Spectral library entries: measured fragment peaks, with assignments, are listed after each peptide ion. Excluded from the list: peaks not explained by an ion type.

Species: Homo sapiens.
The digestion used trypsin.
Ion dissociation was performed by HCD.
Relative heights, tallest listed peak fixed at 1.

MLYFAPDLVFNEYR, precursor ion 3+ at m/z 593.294
102.055 = 0.07 "imm. E"; 120.081 = 0.52 "imm. F"; 136.076 = 0.21 "imm. Y"; 175.119 = 0.16 "y1+"; 213.087 = 0.10 "internal PD"
217.137 = 0.23 "a2+"; 245.132 = 0.18 "b2+"; 283.144 = 0.07 "internal YF-CO"; 311.140 = 0.07 "internal YF"; 338.183 = 0.23 "y2+"
382.174 = 0.07 "internal YFA"; 467.223 = 0.06 "y3+"; 495.263 = 0.06 "internal LYFA"; 555.269 = 0.05 "b4+"; 576.789 = 0.05 "y9++"
581.268 = 0.29 "y4+"; 626.298 = 0.18 "b5+"; 728.336 = 1.00 "y5+"; 827.402 = 0.21 "y6+"
Reliability: 0.99